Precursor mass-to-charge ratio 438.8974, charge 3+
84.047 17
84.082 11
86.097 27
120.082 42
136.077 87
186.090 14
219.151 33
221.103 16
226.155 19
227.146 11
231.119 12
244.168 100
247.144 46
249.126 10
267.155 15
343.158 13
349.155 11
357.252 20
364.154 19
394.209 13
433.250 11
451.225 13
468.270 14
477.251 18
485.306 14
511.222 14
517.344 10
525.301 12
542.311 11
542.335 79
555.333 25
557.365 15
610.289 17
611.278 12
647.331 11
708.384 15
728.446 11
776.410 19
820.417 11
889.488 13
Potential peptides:
1. VFFTDYGQIPK [99%]
Elemental formula: C64H91N13O17; Theoretical neutral mass: 1313.6656 Da; Protein match: Prolow-density lipoprotein receptor-related protein 1 (LRP1, Q07954); Residues: 337-347
Assignments: 244.17: y2, 357.25: y3, 485.31: y4, 542.34: y5, 820.42: y7, 247.14: b2, 394.21: b3, 610.29: b5, 226.16: y2-H2O, 525.30: y5-NH3, 477.25: b4-H2O, 219.15: a2, 249.13: internal FT, 511.22: internal FFTD, 84.08: imm(K-NH3), 86.10: imm(L/I), 120.08: imm(F), 136.08: imm(Y)

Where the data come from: Origin (species): Homo sapiens. Digestion protease: trypsin. These spectra were measured on TripleTOF 5600.